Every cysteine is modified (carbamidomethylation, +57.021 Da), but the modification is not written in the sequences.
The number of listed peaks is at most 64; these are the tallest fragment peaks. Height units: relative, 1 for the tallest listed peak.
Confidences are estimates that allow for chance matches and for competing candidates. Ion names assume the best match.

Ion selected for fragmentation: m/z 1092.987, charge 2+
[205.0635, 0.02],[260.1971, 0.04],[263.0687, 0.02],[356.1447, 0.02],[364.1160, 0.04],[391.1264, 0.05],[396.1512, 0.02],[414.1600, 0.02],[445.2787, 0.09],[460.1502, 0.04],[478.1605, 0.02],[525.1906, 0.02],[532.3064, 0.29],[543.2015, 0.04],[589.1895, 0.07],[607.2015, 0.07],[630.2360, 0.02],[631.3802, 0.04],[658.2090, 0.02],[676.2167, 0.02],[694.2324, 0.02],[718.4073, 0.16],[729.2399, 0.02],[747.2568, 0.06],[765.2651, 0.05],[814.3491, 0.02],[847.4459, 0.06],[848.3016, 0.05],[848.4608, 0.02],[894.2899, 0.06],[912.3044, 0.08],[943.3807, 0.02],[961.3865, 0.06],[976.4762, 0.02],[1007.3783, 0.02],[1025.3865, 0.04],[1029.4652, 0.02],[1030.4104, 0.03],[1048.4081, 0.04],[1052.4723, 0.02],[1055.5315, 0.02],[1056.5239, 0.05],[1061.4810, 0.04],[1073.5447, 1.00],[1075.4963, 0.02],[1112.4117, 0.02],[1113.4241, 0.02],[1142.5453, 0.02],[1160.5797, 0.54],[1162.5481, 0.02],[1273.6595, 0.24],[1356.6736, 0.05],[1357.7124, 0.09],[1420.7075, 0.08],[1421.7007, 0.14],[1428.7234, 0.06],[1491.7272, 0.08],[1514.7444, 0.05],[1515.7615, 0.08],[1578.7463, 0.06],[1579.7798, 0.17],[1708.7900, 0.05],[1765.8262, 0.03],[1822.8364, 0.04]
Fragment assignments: y2 (260.1971); y4 (445.2787); y5 (532.3064); y6 (631.3802); y7 (718.4073); y8 (847.4459); y9 (976.4762); y10 (1073.5447); y11 (1160.5797); y12 (1273.6595); y13 (1420.7075); y14 (1491.7272); y15 (1578.7463); b3 (364.1160); b5 (478.1605); b6 (607.2015); b7 (694.2324); b8 (765.2651); b9 (912.3044); b10 (1025.3865); b11 (1112.4117); y10-H2O (1055.5315); y10-NH3 (1056.5239); b5-CH4SO (414.1600); b5-H2O (460.1502); b6-CH4SO (543.2015); b6-H2O (589.1895); b7-CH4SO (630.2360); b7-H2O (676.2167); b8-H2O (747.2568); b9-CH4SO (848.3016); b9-H2O (894.2899); b10-CH4SO (961.3865); b10-H2O (1007.3783); int(M(+15.99)G) (205.0635); int(DM(+15.99)) (263.0687); int(PEE) (356.1447); int(M(+15.99)GGE) (391.1264); b11 13C (1113.4241)
Peptide candidates:
  TDM(+15.99)GGESAM(+15.99)LSPEESVSGQLK - 99%
Mods: oxidation on M3 and oxidation on M9; Formula: C87H145N23O38S2; Share of listed intensity explained: 77%; Bonds covered: 15 of 20; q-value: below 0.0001; Taxon: Sordaria macrospora; Neutral mass: 2183.959 Da

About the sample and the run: Organism: Sordaria macrospora. Recorded for this sample: strain: R19027 (wild type); genotype: wild type; genome: PRJNA391581; material: mycelium; time: 7 days; medium: BMM liquid medium; method: trypsin digestion, pH 8. The peptides come from proteins digested with trypsin.